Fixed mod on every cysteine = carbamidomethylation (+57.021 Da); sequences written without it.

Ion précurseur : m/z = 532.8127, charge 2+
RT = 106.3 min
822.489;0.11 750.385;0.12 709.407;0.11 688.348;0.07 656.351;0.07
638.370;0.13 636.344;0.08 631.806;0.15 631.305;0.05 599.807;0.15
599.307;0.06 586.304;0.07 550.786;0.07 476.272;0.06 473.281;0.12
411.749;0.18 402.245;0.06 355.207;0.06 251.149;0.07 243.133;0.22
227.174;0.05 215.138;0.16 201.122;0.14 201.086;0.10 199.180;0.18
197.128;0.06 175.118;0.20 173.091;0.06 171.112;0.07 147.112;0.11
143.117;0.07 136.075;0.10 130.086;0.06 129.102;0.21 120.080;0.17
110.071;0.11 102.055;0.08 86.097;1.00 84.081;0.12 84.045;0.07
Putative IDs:
* LELAGHAVVR (prob. 99%)
Mass error: -2.8 ppm
Matched intensity: 51%
Backbone bonds with an ion: 5 of 9
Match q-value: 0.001
Precursor neutral mass: 1063.611 Da
Order not shown by the fragments: G5-V9
Identified fragments: [(84.045, "imm. E-H2O"), (86.097, "imm. L/I"), (102.055, "imm. E"), (110.071, "imm. H"), (143.117, "int AV-CO"), (171.112, "int AV"), (175.118, "y1"), (215.138, "a2"), (243.133, "b2"), (355.207, "y7 2+"), (411.749, "y8 2+"), (476.272, "y9 2+"), (638.370, "y6"), (709.407, "y7"), (822.489, "y8")]

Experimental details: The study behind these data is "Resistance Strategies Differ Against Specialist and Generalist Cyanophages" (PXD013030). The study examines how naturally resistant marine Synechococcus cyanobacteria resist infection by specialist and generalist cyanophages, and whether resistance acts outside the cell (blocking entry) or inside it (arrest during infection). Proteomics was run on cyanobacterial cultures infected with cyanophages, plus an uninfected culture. Experimental condition: organism: Synechococcus; treatment: cyanophage infection. Enzyme used for proteolysis: trypsin. The mass spectrometer used was Q Exactive, with HCD as the fragmentation method.